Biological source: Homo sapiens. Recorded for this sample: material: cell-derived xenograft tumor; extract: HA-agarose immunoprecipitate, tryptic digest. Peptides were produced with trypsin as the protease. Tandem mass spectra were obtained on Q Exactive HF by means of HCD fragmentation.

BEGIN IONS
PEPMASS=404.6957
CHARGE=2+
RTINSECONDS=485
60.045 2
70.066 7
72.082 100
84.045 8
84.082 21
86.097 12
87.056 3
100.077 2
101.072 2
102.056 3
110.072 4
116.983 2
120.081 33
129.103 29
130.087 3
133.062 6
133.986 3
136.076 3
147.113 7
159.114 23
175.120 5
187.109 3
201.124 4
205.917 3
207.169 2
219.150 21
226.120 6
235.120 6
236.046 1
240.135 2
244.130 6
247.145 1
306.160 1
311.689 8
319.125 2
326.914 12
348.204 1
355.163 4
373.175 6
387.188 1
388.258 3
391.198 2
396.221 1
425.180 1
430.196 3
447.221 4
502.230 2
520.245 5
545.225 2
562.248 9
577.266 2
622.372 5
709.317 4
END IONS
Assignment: VFDKEGN
Estimated confidence: 75%
Next best: none of these (25%)
Precursor neutral mass: 807.377 Da
Assigned peaks:
y1 133.062
y3 319.125
y4 447.221
y5 562.248
y6 709.317
y6^2 355.163
b2 247.145
y4-17 430.196
y5-17 545.225
a2 219.150
internal-DK 244.130
internal-DKE 373.175
internal-FDK 391.198
internal-FDKE 520.245
immonium V 72.082
immonium E-18 84.045
immonium K-17 84.082
immonium N 87.056
immonium E 102.056
immonium F 120.081